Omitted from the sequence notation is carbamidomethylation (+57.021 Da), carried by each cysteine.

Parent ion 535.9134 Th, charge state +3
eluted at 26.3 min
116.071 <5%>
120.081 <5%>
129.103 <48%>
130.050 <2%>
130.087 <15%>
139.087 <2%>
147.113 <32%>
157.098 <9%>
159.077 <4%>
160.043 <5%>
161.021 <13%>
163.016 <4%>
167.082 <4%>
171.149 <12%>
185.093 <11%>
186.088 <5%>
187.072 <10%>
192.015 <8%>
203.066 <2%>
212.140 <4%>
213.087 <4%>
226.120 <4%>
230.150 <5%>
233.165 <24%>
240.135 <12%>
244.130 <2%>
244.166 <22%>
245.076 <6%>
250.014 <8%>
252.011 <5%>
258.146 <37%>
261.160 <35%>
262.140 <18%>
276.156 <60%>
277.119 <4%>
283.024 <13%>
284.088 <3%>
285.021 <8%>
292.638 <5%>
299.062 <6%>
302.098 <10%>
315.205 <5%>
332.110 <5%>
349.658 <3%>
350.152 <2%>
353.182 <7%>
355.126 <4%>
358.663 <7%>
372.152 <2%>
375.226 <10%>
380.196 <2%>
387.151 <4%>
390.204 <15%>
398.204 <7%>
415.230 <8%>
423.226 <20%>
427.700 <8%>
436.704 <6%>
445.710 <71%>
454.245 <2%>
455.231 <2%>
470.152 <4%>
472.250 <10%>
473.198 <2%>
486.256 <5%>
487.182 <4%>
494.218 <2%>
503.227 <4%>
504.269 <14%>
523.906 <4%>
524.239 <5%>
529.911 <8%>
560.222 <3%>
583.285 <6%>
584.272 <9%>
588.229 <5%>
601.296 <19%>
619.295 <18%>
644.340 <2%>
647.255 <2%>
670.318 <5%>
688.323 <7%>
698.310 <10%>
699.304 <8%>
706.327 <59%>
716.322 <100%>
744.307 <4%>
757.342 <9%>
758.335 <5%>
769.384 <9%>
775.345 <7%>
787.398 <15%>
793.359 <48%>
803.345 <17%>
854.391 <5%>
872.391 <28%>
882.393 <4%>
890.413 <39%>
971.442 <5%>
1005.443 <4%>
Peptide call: KTGQGEDPSSDELDK - confident, 99%
PTMs: none
Error: +1.1 ppm
Bond coverage: 12 of 14
From protein: E3 UFM1-protein ligase 1 (Ufl1, Q8CCJ3)
Organism: Mus musculus
Precursor neutral mass: 1604.718 Da
Matched peaks:
mz,ion
129.103,y1-H2O+
130.087,y1-NH3+
147.113,y1+
157.098,int(PS-CO)
159.077,int(TG)
167.082,int(PS-H2O)
185.093,int(PS)
186.088,int(GQ)
187.072,int(GE)
203.066,int(SD)
212.140,b2-H2O+
213.087,int(DP)
230.150,b2+
244.130,y2-H2O+
245.076,int(ED)
262.140,y2+
284.088,int(GED-H2O)
292.638,b6-NH3++
302.098,int(GED)
332.110,int(SDE)
349.658,b7-H2O++
350.152,b7-NH3++
358.663,b7++
372.152,int(GQGE)
375.226,y3+
387.151,int(DPSS)
398.204,b4-NH3+
415.230,b4+
436.704,y8-H2O++
445.710,y8++
454.245,b5-H2O+
455.231,b5-NH3+
472.250,b5+
486.256,y4-H2O+
503.227,y9++
504.269,y4+
529.911,prec-H2O+++
583.285,b6-H2O+
584.272,b6-NH3+
601.296,b6+
619.295,y5+
688.323,y6-H2O+
698.310,b7-H2O+
706.327,y6+
716.322,b7+
775.345,y7-H2O+
793.359,y7+
882.393,b9-H2O+
890.413,y8+
1005.443,y9+

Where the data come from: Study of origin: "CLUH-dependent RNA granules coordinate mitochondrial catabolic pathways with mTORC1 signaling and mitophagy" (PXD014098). Organism(s): Mus musculus. The sample: material: primary hepatocytes; genotype: liver-specific Cluh knockout. Proteolytic enzyme: trypsin. These are HCD spectra acquired on Q Exactive.